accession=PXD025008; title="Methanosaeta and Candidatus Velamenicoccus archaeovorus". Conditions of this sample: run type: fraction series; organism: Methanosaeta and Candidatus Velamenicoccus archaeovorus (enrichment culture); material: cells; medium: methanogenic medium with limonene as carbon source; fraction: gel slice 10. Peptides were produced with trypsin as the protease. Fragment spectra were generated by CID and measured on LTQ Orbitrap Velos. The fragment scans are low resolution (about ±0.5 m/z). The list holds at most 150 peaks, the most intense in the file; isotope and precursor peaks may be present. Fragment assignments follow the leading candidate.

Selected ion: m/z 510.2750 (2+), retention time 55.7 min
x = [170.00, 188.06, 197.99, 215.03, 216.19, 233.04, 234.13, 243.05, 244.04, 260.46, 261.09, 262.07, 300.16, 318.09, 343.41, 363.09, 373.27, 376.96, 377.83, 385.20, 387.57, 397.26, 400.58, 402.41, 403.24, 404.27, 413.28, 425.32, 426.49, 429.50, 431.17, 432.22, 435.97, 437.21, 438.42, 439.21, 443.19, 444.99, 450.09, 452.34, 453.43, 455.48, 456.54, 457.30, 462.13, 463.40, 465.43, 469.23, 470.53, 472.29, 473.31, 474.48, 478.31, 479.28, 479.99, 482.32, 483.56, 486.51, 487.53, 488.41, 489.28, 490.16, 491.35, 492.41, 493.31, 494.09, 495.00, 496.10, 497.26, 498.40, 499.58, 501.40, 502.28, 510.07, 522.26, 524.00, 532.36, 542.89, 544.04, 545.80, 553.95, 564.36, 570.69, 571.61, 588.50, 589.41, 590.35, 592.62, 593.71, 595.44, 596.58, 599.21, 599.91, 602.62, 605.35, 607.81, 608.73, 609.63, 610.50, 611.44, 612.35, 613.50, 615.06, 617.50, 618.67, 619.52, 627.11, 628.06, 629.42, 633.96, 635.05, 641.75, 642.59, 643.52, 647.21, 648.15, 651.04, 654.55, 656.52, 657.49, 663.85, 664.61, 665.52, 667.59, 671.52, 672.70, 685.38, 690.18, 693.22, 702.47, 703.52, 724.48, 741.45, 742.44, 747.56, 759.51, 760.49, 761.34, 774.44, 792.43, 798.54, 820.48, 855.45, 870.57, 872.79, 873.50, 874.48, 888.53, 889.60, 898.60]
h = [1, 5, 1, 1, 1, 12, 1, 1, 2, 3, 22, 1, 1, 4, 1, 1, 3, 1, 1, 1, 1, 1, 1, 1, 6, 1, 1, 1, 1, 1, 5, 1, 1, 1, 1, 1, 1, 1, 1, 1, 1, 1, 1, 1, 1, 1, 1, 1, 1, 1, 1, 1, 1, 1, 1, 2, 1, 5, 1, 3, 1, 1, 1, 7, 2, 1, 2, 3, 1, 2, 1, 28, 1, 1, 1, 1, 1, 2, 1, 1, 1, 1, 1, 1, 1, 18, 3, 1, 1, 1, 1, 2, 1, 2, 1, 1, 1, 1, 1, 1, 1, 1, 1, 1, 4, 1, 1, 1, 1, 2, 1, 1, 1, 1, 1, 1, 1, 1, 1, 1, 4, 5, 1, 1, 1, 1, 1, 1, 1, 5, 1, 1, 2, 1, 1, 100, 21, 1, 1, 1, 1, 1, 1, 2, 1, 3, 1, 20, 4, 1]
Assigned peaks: 233.04 (a2) | 261.09 (b2) | 318.09 (b3) | 373.27 (y3) | 403.24 (a4) | 431.17 (b4) | 432.22 (b4 M+1) | 488.41 (y4) | 489.28 (y4 M+1) | 501.40 (precursor-H2O^2) | 589.41 (y5) | 590.35 (y5 M+1) | 702.47 (y6) | 703.52 (y6 M+1) | 759.51 (y7) | 760.49 (y7 M+1) | 870.57 (y8-H2O) | 873.50 (b8) | 874.48 (b8 M+1) | 888.53 (y8) | 889.60 (y8 M+1)
Peptide call: MEGLTDILK
How sure: 99%
Alternative assignments: none
Modifications: none
Elemental formula: C44H78N10O15S
Mass error: -1.4 ppm
Share of listed intensity explained: 66%
Cleavages seen: 7 of 8
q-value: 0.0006
Precursor neutral mass: 1018.535 Da
Order not fixed by the main ion series: none